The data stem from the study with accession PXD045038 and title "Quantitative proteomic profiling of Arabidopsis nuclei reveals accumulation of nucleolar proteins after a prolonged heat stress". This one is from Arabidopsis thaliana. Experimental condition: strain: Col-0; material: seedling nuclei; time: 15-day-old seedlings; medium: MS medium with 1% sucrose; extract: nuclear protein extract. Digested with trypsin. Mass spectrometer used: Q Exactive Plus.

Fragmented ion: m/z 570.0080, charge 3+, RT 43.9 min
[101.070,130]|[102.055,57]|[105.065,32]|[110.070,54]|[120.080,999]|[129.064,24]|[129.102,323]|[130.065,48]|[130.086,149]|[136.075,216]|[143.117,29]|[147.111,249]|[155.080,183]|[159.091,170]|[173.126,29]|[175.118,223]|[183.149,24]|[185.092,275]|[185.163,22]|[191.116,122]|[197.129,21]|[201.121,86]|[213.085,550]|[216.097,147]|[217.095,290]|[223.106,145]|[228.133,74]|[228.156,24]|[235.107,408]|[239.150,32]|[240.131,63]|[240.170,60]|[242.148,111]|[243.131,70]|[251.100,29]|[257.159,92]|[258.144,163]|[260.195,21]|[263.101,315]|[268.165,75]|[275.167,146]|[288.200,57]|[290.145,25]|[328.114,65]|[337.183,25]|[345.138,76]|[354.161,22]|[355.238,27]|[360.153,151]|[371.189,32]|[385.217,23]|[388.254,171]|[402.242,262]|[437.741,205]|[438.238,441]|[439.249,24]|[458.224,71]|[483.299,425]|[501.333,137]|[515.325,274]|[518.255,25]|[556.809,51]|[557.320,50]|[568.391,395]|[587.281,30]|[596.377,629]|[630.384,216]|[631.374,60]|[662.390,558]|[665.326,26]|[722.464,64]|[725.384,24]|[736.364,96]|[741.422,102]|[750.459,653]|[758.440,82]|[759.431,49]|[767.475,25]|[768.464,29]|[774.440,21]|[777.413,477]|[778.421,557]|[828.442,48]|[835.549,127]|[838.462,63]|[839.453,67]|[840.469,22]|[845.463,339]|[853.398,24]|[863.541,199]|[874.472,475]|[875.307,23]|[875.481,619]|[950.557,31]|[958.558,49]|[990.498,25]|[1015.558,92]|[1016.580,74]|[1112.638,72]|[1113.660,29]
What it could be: {"VRVQLPGLSQELLQK": "very strong, 99%"}
Formula: C76H134N22O22 | Order not shown by the fragments: V1-V3
Assignments: 147.111: y1 +K, 275.167: y2 +Q, 388.254: y3 +L, 501.333: y4 +L, 630.384: y5 +E, 758.440: y6 +Q, 845.463: y7 +S, 958.558: y8 +L, 1015.558: y9 +G, 1112.638: y10 +P, 556.809: y10++, 355.238: b3 +VRV, 483.299: b4 +Q, 596.377: b5 +L, 750.459: b7 +PG, 863.541: b8 +L, 950.557: b9 +S, 129.102: y1-H2O, 130.086: y1-NH3, 257.159: y2-H2O, 258.144: y2-NH3, 741.422: y6-NH3, 828.442: y7-NH3, 239.150: b2-NH3, 120.080: b2-NH3++, 568.391: a5, 722.464: a7, 835.549: a8, 268.165: LPG internal, 345.138: SQE internal, 371.189: QEL internal, 101.070: immonium Q, 102.055: immonium E